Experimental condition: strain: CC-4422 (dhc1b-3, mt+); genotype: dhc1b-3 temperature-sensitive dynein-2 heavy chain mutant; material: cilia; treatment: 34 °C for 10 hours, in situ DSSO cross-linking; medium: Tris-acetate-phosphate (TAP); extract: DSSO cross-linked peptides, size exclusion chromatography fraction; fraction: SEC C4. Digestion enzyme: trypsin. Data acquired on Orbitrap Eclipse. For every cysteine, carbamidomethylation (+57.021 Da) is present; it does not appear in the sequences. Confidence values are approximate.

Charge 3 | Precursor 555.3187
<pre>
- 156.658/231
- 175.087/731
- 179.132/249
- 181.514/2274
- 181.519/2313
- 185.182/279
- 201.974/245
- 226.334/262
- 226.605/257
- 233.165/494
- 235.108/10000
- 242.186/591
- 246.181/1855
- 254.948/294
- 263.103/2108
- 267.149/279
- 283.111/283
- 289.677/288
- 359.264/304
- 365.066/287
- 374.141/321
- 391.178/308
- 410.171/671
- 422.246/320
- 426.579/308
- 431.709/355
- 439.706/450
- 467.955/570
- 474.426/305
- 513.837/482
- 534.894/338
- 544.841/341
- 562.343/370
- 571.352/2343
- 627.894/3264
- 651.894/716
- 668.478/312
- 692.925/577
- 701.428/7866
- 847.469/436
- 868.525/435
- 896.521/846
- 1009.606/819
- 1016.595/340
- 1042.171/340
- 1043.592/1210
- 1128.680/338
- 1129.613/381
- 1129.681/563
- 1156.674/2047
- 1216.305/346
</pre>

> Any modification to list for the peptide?
Modifications to report: none.

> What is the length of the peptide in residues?
14 residues.

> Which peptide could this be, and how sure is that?
DFFLDTTRLPVIKV
Confidence: firm

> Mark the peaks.
246.18 y2 +KV, 359.26 y3 +I, 513.84 y9 2+, 571.35 y10 2+ +D, 627.89 y11 2+ +L, 701.43 y12 2+ +F, 467.96 y12 3+, 263.10 b2 +DF, 410.17 b3 +F, 562.34 y10-H2O 2+, 235.11 a2, 242.19 IK internal